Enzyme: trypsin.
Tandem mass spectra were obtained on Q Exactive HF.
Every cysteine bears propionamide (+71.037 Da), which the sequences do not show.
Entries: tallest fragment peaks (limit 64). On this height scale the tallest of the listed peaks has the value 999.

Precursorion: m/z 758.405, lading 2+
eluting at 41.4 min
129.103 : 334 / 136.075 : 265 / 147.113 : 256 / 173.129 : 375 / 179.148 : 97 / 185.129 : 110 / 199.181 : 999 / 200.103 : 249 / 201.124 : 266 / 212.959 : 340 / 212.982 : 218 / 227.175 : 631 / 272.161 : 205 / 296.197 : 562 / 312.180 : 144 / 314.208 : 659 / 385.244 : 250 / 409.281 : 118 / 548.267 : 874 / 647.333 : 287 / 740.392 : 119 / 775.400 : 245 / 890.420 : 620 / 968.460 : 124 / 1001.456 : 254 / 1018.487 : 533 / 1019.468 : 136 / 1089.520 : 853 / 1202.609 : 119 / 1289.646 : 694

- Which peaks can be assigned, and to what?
  147.113: y1; 548.267: y6; 647.333: y7; 775.400: y8; 890.420: y9; 1018.487: y10; 1089.520: y11; 1202.609: y12; 1289.646: y13; 227.175: b2; 314.208: b3; 129.103: y1-18; 1001.456: y10-17; 296.197: b3-18; 409.281: b4-18; 199.181: a2; 173.129: internal LS-28; 185.129: internal LA; 200.103: internal AQ; 201.124: internal LS; 272.161: internal SLA; 385.244: internal LSLA

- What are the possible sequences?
  ILSLAQDQVGGSAEK, almost certain, 99%

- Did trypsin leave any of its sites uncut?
  Missed sites: 0.

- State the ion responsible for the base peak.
  m/z 199.181 is identified as a2, representing the first 2 residues (IL), charge 1+, minus CO.

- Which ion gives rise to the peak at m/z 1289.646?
  The peak at m/z 1289.646 comes from y13, that is, the last 13 residues (SLAQDQVGGSAEK), charge 1+.

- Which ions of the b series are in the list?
  b2 and b3.